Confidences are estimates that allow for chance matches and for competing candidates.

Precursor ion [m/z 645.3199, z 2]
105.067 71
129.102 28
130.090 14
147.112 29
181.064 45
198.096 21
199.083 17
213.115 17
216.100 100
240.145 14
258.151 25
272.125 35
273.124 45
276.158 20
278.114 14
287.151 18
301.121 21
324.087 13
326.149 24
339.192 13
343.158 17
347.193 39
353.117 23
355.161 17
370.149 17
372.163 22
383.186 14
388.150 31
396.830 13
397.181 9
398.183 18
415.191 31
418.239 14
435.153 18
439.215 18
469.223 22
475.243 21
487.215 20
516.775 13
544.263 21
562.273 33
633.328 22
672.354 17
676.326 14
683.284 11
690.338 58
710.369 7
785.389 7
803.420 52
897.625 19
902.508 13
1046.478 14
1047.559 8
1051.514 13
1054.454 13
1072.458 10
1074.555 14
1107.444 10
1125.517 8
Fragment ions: y1-18 129.102, y1 147.112, b2 216.100, y2-18 258.151, int GDV 272.125, b3 273.124, y2 276.158, y3 347.193, b4 388.150, y4 418.239, y5 475.243, b5 487.215, y6-18 544.263, y6 562.273, y7 633.328, y8 690.338, y9 803.420, y10 902.508, y12 1074.555, b13-18 1125.517
Match: SQGDVIGASGAAEK, 0.99
Chemical formula: C52H88N16O22; Monoisotopic mass: 1288.6259 Da; Precursor error: -0.5 ppm; Intensity explained: 47%; Bonds covered: 12 of 13; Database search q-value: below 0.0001; Protein match: Electron transfer flavoprotein subunit beta (Cgl1230, Q8NR34); Residues: 238-251; Order not fixed by the main ion series: S1-Q2

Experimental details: This sample is of Corynebacterium glutamicum ATCC 13032 origin. Sample conditions: strain: ATCC 13032; genotype: wild type; material: cells; medium: glucose minimal medium; time: late exponential phase; treatment: regular iron; dose: 36 µM iron. The protease here was trypsin. These spectra were measured on TripleTOF 6600.